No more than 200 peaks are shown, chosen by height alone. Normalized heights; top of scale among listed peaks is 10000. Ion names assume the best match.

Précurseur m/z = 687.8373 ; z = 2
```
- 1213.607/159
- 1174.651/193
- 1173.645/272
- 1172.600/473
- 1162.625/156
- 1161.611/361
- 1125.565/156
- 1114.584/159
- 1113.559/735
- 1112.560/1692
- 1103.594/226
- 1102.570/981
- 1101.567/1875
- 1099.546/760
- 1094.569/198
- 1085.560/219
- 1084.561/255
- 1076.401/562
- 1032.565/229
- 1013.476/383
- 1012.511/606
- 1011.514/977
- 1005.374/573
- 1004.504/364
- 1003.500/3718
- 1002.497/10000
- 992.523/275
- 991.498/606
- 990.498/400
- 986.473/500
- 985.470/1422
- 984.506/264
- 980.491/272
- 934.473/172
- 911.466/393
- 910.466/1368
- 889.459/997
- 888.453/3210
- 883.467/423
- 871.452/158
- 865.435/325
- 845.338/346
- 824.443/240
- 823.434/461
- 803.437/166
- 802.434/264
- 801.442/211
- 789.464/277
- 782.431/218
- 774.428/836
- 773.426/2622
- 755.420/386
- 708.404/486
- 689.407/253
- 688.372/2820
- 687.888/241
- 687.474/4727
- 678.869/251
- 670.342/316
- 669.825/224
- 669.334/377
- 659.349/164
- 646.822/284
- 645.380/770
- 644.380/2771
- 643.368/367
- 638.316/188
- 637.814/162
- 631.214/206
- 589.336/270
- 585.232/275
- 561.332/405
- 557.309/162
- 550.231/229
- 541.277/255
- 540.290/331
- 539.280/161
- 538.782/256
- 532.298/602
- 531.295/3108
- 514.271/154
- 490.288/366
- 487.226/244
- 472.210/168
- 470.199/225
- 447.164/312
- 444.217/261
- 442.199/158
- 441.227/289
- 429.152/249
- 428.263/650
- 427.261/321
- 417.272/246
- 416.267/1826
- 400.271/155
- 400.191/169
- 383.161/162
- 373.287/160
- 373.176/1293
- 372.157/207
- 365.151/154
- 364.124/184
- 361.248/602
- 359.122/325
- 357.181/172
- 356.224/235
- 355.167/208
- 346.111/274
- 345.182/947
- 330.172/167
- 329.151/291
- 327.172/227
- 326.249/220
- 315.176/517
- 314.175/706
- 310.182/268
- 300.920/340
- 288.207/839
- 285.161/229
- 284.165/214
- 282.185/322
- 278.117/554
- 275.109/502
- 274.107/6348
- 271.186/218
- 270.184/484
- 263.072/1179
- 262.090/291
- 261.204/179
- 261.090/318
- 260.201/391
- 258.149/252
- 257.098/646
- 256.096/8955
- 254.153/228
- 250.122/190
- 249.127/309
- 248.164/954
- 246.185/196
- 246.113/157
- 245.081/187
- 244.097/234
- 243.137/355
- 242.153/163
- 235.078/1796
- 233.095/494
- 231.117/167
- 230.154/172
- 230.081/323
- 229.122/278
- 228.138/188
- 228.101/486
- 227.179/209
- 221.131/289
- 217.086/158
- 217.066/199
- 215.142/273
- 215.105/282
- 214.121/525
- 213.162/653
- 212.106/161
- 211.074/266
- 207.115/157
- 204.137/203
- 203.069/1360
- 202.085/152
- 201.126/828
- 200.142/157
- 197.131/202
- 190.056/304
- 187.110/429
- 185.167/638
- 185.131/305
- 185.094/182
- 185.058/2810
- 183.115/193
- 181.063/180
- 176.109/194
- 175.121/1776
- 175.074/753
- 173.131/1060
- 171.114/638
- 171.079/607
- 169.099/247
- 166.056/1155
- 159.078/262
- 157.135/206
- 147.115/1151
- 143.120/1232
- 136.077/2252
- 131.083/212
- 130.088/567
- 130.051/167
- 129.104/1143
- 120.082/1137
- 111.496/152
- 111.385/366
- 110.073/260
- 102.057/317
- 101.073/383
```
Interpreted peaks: 175.121 -> y1 +R; 288.207 -> y2 +L; 416.267 -> y3 +Q; 531.295 -> y4 +D; 644.380 -> y5 +I; 773.426 -> y6 +E; 888.453 -> y7 +D; 1002.497 -> y8 +N; 1101.567 -> y9 +V; 1172.600 -> y10 +A; 203.069 -> b2 +DS; 274.107 -> b3 +A; 373.176 -> b4 +V; 514.271 -> y4-NH3; 755.420 -> y6-H2O; 985.470 -> y8-NH3; 185.058 -> b2-H2O; 256.096 -> b3-H2O; 355.167 -> b4-H2O; 470.199 -> b5-NH3; 175.074 -> a2; 246.113 -> a3; 345.182 -> a4; 131.083 -> int SA-CO; 143.120 -> int AV-CO; 159.078 -> int SA; 171.114 -> int AV; 201.126 -> int ID-CO; 202.085 -> int ND-CO; 214.121 -> int VN; 215.142 -> int EI-CO; 217.086 -> int DE-CO; 229.122 -> int ID; 230.081 -> int ND; 242.153 -> int QL; 243.137 -> int EI; 244.097 -> int DQ; 245.081 -> int DE; 258.149 -> int SAV; 285.161 -> int AVN; 329.151 -> int VND; 357.181 -> int IDQ; 359.122 -> int NDE; 400.191 -> int AVND; 472.210 -> int NDEI; 101.073 -> immonium Q; 102.057 -> immonium E; 257.098 -> b3-H2O isotope; 275.109 -> b3 isotope; 417.272 -> y3 isotope; 532.298 -> y4 isotope; 645.380 -> y5 isotope; 774.428 -> y6 isotope; 889.459 -> y7 isotope; 986.473 -> y8-NH3 isotope; 1003.500 -> y8 isotope; 1004.504 -> y8 2nd isotope; 1102.570 -> y9 isotope
Best hit: DSAVNDEIDQLR, confident
Theoretical neutral mass: 1373.6423 Da
Matched intensity: 54%
Backbone bonds with an ion: 10 of 11

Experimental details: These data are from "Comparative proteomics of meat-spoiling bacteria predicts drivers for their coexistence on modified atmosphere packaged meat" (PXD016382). Conditions of this sample: material: bacterial cells; medium: meat simulation medium; time: exponential growth phase. The digesting enzyme was trypsin. The fragmentation method was HCD, and the measurements were made on Q Exactive HF-X.